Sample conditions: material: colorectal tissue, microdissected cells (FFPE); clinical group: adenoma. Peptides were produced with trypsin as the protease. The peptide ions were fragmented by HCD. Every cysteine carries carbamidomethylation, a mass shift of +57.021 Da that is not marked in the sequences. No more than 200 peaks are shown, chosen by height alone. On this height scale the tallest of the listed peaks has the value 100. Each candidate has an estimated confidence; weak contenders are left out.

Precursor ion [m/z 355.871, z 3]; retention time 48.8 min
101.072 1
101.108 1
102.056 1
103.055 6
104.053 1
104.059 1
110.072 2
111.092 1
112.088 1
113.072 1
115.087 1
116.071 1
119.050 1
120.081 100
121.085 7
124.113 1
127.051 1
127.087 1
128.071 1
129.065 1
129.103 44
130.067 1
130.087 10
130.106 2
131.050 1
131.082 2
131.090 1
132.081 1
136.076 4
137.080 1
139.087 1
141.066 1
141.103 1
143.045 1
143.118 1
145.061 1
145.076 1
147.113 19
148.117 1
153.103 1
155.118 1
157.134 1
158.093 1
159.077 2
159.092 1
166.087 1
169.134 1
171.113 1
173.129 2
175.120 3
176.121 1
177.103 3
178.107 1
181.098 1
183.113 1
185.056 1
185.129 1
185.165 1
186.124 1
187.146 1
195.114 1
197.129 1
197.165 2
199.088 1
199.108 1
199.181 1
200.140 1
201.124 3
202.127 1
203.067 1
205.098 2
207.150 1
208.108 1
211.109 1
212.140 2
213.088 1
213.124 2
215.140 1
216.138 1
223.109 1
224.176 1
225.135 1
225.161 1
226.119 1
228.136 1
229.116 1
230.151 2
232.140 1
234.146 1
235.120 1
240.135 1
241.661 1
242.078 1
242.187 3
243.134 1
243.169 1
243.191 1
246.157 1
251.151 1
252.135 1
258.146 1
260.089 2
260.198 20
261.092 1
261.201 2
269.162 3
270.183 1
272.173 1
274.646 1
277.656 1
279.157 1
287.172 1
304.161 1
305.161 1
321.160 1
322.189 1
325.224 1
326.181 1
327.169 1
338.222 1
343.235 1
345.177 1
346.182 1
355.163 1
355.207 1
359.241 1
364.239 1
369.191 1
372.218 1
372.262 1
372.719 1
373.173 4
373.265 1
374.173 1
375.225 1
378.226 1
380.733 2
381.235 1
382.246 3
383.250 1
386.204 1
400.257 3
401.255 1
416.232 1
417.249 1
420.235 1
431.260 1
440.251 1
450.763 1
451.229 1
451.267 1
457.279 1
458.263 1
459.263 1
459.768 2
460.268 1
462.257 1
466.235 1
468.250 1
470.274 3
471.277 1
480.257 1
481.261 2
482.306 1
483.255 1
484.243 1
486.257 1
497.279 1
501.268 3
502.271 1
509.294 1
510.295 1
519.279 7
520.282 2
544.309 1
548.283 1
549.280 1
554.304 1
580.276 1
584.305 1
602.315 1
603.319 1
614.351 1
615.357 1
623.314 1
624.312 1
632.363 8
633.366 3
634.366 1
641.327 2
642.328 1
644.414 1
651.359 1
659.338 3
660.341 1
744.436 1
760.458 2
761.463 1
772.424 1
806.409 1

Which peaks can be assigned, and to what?
147.113 (y1 +K); 260.198 (y2 +I); 375.225 (y3 +D); 462.257 (y4 +S); 519.279 (y5 +G); 632.363 (y6 +L); 760.458 (y7 +K); 380.733 (y7²⁺); 431.260 (y8²⁺ +T); 459.768 (y9²⁺ +G); 205.098 (b2 +FG); 806.409 (b8); 129.103 (y1-H2O); 130.087 (y1-NH3); 242.187 (y2-H2O); 243.169 (y2-NH3); 501.268 (y5-H2O); 614.351 (y6-H2O); 372.218 (y7-NH3²⁺); 450.763 (y9-H2O²⁺); 416.232 (b4-H2O); 177.103 (a2); 127.051 (internal GS-H2O); 131.082 (internal GT-CO); 141.066 (internal GT-H2O); 143.118 (internal LG-CO); 145.061 (internal GS); 159.077 (internal GT); 171.113 (internal LG); 185.056 (internal SD-H2O); 203.067 (internal SD); 212.140 (internal TK-H2O); 230.151 (internal TK); 240.135 (internal LGS-H2O); 242.078 (internal GSD-H2O); 258.146 (internal LGS); 260.089 (internal GSD); 269.162 (internal GTK-H2O); 287.172 (internal GTK); 325.224 (internal TKL-H2O); 343.235 (internal TKL); 373.173 (internal LGSD); 400.257 (internal GTKL); 101.108 (imm. K); 120.081 (imm. F); 121.085 (imm. F isotope); 130.106 (y1-H2O isotope); 148.117 (y1 isotope); 178.107 (a2 isotope); 243.191 (y2-H2O isotope); 261.092 (internal GSD isotope); 261.201 (y2 isotope); 372.719 (y7-NH3²⁺ isotope); 374.173 (internal LGSD isotope); 381.235 (y7²⁺ isotope); 451.267 (y9-H2O²⁺ isotope); 460.268 (y9²⁺ isotope); 502.271 (y5-H2O isotope); 520.282 (y5 isotope); 615.357 (y6-H2O isotope); 633.366 (y6 isotope); 634.366 (y6 2nd isotope); 761.463 (y7 isotope)

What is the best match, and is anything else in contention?
FGTKLGSDIK
Confidence in the match: 0.99